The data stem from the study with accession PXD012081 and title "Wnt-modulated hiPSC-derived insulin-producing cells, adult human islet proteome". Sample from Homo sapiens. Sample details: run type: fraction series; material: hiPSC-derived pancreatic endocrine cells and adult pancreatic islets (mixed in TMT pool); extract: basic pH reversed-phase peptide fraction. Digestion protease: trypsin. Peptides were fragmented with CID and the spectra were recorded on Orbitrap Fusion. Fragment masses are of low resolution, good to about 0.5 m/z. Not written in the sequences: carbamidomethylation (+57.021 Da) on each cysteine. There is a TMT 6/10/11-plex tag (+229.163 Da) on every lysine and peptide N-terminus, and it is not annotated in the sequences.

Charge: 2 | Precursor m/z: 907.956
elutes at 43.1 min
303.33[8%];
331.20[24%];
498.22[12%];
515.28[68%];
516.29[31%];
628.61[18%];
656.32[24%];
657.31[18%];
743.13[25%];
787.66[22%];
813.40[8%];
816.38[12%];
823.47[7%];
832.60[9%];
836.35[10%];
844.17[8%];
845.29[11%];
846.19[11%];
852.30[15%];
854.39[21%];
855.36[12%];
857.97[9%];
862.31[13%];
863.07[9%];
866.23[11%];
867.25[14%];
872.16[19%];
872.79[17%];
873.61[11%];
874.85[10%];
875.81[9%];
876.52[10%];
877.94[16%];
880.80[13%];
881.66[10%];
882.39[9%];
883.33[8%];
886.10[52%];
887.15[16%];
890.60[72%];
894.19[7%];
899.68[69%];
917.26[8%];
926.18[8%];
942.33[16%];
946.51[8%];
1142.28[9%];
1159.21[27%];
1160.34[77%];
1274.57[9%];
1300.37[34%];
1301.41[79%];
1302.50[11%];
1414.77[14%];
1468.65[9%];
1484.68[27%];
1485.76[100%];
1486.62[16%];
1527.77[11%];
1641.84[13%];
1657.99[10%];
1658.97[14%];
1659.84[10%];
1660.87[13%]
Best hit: TPNNPSCNADLINR
How sure: 60%
Could also be: none
Peak annotations:
303.33 → a1
331.20 → b1
498.22 → y4-NH3
515.28 → y4
516.29 → y4 isotope
656.32 → b4
823.47 → b6-NH3
1300.37 → b10
1484.68 → y13